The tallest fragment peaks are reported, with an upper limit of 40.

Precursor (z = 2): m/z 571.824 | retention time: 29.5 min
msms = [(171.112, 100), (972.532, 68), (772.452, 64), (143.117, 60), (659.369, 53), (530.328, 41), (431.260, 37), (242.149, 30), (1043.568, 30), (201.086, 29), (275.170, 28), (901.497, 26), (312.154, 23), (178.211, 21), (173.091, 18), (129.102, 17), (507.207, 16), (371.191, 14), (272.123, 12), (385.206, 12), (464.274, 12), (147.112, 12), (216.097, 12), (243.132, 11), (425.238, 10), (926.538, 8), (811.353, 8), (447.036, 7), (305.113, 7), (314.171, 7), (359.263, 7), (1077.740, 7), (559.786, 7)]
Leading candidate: VAAELEVGVGAK, near certain
Monoisotopic mass: 1141.6343 Da
Intensity explained: 82%
Bonds covered: 9 of 11
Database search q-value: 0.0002
Source protein: glycine oxidase (thiO, I7F6N2)
Residues: 331-342
Organism: Mycolicibacterium smegmatis
Observed mass: 1141.633 Da
Annotated peaks:
129.102: y1-H2O
143.117: a2
147.112: y1
171.112: b2
173.091: int(AE-CO)
201.086: int(AE)
242.149: b3
243.132: int(EL)
272.123: int(AAE)
275.170: y3
314.171: int(AEL)
371.191: b4
385.206: int(AAEL)
431.260: y5
530.328: y6
659.369: y7
772.452: y8
901.497: y9
972.532: y10
1043.568: y11

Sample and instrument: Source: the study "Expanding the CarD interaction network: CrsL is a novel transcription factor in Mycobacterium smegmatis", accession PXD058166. Species: Mycolicibacterium smegmatis. Protease for the digest: trypsin. The fragmentation method was HCD, and the measurements were made on Orbitrap Fusion Lumos.